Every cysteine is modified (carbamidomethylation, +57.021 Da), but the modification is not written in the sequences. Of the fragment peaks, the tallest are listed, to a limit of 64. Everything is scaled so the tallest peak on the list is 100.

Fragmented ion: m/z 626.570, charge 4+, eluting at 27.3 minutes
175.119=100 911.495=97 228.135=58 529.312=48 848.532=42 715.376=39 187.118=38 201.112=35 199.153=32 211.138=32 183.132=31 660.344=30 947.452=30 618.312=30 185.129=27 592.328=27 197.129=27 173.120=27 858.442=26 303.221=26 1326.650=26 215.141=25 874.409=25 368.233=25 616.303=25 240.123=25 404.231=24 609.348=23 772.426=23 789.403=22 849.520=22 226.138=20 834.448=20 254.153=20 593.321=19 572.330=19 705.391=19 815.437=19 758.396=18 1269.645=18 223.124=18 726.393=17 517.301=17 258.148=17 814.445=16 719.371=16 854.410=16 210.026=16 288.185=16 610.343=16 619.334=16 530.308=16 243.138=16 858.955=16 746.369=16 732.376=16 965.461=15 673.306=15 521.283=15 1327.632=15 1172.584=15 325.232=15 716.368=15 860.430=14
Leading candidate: VGTLEQLAEVHGPPQSAEMPEKR - 90%
Elemental formula: C107H175N31O36S
Bonds covered: 10 of 22
Fragment ions:
175.119=100[y_1] 911.495=97[?] 228.135=58[?] 529.312=48[y_4] 848.532=42[?] 715.376=39[?] 187.118=38[?] 201.112=35[?] 199.153=32[?] 211.138=32[?] 183.132=31[?] 660.344=30[y_5] 947.452=30[y_8] 618.312=30[?] 185.129=27[?] 592.328=27[?] 197.129=27[?] 173.120=27[?] 858.442=26[?] 303.221=26[?] 1326.650=26[y_12] 215.141=25[?] 874.409=25[?] 368.233=25[?] 616.303=25[?] 240.123=25[?] 404.231=24[?] 609.348=23[?] 772.426=23[?] 789.403=22[y_6] 849.520=22[?] 226.138=20[?] 834.448=20[?] 254.153=20[?] 593.321=19[?] 572.330=19[?] 705.391=19[?] 815.437=19[?] 758.396=18[?] 1269.645=18[y_11] 223.124=18[?] 726.393=17[?] 517.301=17[?] 258.148=17[b_3] 814.445=16[?] 719.371=16[?] 854.410=16[?] 210.026=16[?] 288.185=16[?] 610.343=16[?] 619.334=16[?] 530.308=16[?] 243.138=16[?] 858.955=16[?] 746.369=16[?] 732.376=16[?] 965.461=15[?] 673.306=15[?] 521.283=15[?] 1327.632=15[?] 1172.584=15[y_10] 325.232=15[?] 716.368=15[?] 860.430=14[y_7]

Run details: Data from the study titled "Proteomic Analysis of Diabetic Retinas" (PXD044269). Source organism: Mus musculus. The sample: strain: C57BL/6J; material: retina; extract: global proteome (no glycan enrichment). Proteins were cut into peptides with trypsin. The mass spectrometer used for acquisition was LTQ Orbitrap Velos.